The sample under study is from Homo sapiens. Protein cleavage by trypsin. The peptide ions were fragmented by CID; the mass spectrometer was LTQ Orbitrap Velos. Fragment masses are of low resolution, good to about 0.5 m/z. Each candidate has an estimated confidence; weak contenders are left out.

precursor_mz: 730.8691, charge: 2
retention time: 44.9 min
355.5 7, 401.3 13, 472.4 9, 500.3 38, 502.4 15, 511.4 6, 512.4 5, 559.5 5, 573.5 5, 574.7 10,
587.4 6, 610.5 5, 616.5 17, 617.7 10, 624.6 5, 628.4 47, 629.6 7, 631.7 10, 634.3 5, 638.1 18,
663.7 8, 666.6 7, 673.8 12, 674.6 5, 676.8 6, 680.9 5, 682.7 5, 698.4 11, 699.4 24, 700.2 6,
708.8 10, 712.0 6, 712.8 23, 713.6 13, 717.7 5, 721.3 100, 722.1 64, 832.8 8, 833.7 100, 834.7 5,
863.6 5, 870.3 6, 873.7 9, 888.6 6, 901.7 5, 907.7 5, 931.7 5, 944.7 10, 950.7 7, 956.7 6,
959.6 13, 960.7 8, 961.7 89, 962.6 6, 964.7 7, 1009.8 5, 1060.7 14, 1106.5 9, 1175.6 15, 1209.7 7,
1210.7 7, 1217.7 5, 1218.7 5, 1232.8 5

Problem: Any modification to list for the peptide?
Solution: Yes - a heavy SILAC label on K13.

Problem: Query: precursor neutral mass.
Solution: 1459.724 Da. Working: subtract the proton mass 1.00728 from the m/z, then multiply by 2.

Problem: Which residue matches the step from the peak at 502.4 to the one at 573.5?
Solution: The residue mass of alanine (A) is 71.0, which matches the gap of 71.1.

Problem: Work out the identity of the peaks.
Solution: 502.4 [y4], 573.5 [y5], 833.7 [y7], 961.7 [y8], 1060.7 [y9], 1175.6 [y10], 638.1 [y11^2], 401.3 [b4], 500.3 [b5], 628.4 [b6], 888.6 [b8], 959.6 [b9], 1106.5 [b10], 944.7 [y8-NH3], 610.5 [b6-H2O], 472.4 [a5 or y8-H2O^2], 629.6 [b6 isotope], 834.7 [y7 isotope], 960.7 [b9 isotope], 962.6 [y8 isotope]

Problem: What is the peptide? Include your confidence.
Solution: ADVDVQPYAFTTK[+6.0201]
Match confidence: confident
Close rivals: none

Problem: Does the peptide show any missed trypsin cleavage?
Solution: It has none.